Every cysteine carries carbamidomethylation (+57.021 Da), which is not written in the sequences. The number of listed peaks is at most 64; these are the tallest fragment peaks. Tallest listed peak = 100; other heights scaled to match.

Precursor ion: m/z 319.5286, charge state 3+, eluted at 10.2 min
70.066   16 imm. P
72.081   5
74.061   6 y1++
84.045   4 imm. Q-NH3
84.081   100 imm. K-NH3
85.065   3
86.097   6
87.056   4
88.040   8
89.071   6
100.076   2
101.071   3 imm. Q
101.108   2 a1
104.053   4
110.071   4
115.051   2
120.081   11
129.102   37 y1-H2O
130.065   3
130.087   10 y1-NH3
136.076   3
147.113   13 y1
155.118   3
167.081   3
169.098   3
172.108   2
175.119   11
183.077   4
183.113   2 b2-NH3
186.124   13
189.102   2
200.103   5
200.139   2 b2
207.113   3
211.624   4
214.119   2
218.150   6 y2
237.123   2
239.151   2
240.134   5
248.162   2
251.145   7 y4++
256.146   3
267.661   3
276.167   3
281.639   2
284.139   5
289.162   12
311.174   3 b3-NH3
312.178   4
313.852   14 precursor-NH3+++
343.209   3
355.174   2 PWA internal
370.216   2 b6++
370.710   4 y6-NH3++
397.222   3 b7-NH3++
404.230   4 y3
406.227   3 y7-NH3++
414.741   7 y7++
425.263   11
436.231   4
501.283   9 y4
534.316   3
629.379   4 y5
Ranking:
#1 KAQKPWAK [0.99]
Modified residues: none
Theoretical neutral mass: 955.5603 Da
Matched intensity: 60%
Bonds covered: 7 of 7
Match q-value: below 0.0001
Precursor neutral mass: 955.564 Da
Residues whose order the peaks leave open: none

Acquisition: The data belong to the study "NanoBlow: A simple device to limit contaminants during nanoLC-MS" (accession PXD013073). The analysed material came from Mus musculus. Experimental condition: material: brain tryptic digest; dose: 100 ng peptide injected. The peptides come from proteins digested with trypsin. Instrument and fragmentation method: Q Exactive, HCD.